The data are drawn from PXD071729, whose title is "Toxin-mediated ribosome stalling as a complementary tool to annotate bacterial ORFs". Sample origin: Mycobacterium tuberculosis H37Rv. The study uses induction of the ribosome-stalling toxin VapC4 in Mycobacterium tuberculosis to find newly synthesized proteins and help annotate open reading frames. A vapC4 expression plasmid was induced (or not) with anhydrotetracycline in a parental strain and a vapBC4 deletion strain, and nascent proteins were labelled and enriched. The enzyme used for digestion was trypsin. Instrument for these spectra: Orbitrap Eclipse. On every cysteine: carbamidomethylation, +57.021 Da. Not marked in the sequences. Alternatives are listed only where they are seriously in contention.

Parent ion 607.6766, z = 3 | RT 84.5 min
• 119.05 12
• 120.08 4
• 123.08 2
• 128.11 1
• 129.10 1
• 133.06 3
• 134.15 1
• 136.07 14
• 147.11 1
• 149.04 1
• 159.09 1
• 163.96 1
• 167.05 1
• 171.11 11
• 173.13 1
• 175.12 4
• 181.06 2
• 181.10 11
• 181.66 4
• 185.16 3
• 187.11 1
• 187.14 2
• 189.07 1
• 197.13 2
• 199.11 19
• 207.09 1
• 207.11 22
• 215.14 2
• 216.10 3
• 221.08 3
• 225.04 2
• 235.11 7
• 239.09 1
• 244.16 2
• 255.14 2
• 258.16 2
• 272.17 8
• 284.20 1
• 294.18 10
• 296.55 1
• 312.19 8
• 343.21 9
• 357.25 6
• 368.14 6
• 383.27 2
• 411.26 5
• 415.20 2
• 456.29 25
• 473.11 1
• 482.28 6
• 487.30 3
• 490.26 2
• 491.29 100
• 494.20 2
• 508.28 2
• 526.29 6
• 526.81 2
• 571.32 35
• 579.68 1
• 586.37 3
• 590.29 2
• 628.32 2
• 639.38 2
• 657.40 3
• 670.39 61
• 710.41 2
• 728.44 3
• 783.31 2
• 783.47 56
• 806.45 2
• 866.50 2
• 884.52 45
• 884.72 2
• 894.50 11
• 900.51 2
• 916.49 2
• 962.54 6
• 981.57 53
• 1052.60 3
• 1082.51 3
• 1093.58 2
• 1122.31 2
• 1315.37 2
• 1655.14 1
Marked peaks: b11 = 962.54; y1 = 175.12; y5 = 586.37; y7 = 728.44; y4 = 487.30; y6 = 657.40; a2 = 185.16; b12 = 1093.58; b9 = 806.45; y9 = 916.49
Proposed peptide: VLIHAGTGGVGMAAVQLAR (0.90)
Mods: none
Precursor mass error: -0.6 ppm
Bonds covered: 8 of 18
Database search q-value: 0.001
Order not fixed by the main ion series: V1-G9, Q16-A18
Probably co-isolated: YAPTIVDLAPR [z=2] - b2 = 235.11; y2 = 272.17; y3 = 343.21; y4 = 456.29; y5 = 571.32; y6 = 670.39; y7 = 783.47; y8 = 884.52; y9 = 981.57; y10 = 1052.60